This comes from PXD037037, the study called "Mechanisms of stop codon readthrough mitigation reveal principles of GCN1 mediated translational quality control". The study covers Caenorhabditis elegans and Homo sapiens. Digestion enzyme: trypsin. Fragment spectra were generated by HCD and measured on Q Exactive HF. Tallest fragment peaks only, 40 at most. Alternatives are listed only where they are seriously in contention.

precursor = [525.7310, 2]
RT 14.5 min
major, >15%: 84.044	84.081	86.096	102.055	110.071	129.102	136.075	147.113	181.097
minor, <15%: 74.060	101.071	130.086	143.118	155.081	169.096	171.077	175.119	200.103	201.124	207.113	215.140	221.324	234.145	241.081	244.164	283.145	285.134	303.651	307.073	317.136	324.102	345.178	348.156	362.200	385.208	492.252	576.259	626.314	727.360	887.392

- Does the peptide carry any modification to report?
  Yes. Modification list: carbamidomethylation on C2.

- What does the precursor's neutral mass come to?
  The m/z less the proton mass (1.00728), all multiplied by 2, is 1049.447 Da.

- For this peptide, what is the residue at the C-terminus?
  K (lysine).

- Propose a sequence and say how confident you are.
  * YC[Carbamidomethyl]TTYQSK (firm, 99%)

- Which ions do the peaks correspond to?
  74.06 [imm T]; 84.04 [imm Q-NH3]; 84.08 [imm K-NH3]; 101.07 [imm Q]; 129.10 [y1-H2O]; 130.09 [y1-NH3]; 136.08 [imm Y]; 147.11 [y1]; 234.15 [y2]; 324.10 [b2]; 345.18 [y3-NH3]; 362.20 [y3]; 626.31 [y5]; 727.36 [y6]; 887.39 [y7]

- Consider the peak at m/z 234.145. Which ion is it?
  At m/z 234.145 the ion is y2, which denotes the last 2 residues (SK), charge 1+.